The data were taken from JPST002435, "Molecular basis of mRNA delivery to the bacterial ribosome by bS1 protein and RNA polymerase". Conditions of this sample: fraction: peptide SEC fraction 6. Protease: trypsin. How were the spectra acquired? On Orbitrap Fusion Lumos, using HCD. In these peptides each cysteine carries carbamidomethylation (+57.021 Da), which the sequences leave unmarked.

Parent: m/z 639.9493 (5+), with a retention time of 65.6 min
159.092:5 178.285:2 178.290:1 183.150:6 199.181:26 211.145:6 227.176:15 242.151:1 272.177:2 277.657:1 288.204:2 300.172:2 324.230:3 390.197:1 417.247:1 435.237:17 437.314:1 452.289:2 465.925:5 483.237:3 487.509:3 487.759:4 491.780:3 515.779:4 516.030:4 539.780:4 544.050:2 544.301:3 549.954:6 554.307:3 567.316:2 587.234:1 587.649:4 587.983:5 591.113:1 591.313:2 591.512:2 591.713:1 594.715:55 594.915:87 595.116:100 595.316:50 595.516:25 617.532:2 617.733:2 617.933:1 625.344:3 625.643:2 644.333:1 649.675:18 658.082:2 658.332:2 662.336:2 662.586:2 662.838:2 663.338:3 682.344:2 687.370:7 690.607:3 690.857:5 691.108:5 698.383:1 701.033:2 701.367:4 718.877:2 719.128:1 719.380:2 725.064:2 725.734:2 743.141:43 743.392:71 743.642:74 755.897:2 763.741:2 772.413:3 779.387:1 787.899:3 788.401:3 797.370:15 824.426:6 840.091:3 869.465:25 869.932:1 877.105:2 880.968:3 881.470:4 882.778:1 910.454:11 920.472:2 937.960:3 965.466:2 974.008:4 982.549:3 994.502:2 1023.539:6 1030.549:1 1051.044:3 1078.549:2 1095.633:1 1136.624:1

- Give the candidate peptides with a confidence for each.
  1) LLPLLQDDDIIWIHDYHLLPFAHELR: very high, 99%

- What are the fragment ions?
  159.092 immonium W
199.181 a2
227.176 b2
277.657 y4²⁺
288.204 y2
324.230 b3
417.247 y3
435.237 y7²⁺
437.314 b4
452.289 internal PLLQ
465.925 y11³⁺
491.780 y8²⁺
549.954 y13³⁺
554.307 y4
567.316 internal PLLQD
587.649 y14³⁺
587.983 y14³⁺+i
594.715 y24⁵⁺
594.915 y24⁵⁺+i
595.116 y24⁵⁺+2i
595.316 y24⁵⁺+3i
625.344 y5
649.675 y15³⁺
682.344 internal PLLQDD
687.370 y16³⁺
698.383 y11²⁺
701.033 b17³⁺
701.367 b17³⁺+i
725.064 y17³⁺
755.897 y12²⁺
772.413 y6
824.426 y13²⁺
840.091 y20³⁺
869.465 y7
880.968 y14²⁺
881.470 b22³⁺
882.778 y21³⁺
920.472 y22³⁺
974.008 y15²⁺
982.549 y8
1023.539 b9
1030.549 y16²⁺
1051.044 b17²⁺
1095.633 y9
1136.624 b10